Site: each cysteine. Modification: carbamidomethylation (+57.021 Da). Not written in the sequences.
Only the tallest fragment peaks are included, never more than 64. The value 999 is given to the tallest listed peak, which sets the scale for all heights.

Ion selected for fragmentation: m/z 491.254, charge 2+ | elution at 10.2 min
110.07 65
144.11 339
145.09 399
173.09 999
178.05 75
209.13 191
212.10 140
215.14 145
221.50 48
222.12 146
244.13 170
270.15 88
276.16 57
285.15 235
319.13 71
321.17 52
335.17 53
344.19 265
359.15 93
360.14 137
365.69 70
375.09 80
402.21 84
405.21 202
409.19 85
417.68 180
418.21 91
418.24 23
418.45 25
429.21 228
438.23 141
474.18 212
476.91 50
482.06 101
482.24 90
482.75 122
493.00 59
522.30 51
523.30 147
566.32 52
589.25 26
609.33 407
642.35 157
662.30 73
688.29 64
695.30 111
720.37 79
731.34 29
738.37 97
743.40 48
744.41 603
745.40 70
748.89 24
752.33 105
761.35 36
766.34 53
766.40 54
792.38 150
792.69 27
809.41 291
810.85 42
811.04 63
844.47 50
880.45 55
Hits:
  TAAESFKGK[+43.0058]: 0.75
  TAAESFK[+43.0058]GK: 0.15
Positional isomers that this scan does not fully resolve.
Protein match: Protein disulfide-isomerase (P4HB, P07237)
Protein's organism: Homo sapiens
What each peak is for the first candidate:
b2: 173.09
y5: 609.33
a2: 145.09
y7: 809.41
y7++: 405.21
b3: 244.13
b8: 792.38
y6: 738.37
internal AAES: 359.15
precursor-H2O++: 482.24
y8: 880.45
y4: 522.30

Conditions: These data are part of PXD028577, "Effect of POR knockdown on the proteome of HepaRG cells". Organism of origin: Homo sapiens. Proteomic effects of CRISPR/Cas9-mediated POR knockdown in the human hepatic cell line HepaRG were studied. Two independent POR knockdown lines were compared with a vector control line using label-free LC-MS/MS, with three biological replicates each. Conditions of this sample: strain: HepaRG; material: differentiated HepaRG cells; genotype: vector control. Proteins were subjected to digestion with trypsin. Note that the instrument was 6550 iFunnel Q-TOF LC/MS.